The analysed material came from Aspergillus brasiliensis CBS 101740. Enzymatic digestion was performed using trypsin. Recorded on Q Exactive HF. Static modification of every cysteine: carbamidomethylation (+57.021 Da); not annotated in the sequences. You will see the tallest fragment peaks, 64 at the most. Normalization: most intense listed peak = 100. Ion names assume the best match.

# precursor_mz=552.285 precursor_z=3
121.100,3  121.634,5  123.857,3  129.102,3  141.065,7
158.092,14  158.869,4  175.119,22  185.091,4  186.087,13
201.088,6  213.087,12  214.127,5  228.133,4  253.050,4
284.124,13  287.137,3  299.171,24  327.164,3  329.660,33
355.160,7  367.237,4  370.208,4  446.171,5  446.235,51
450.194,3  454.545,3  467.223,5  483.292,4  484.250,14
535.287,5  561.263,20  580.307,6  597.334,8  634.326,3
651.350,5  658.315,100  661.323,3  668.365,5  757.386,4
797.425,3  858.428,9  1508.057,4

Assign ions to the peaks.
158.092  a2
175.119  y1
185.091  int(PD-CO)
186.087  b2
201.088  int(AE)
213.087  int(PD)
228.133  int(LN)
284.124  int(PDA)
287.137  y2-NH3
299.171  b3
329.660  y6++
355.160  int(PDAA)
370.208  int(ALNA)
446.235  y4
467.223  b5-NH3
484.250  b5
561.263  y5
580.307  b6-NH3
597.334  b6
651.350  b7-NH3
658.315  y6
668.365  b7
757.386  y7
797.425  b8
858.428  y8

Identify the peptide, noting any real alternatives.
NALNALAETVPDAAER
Confidence: 99%
Alternatives: nothing close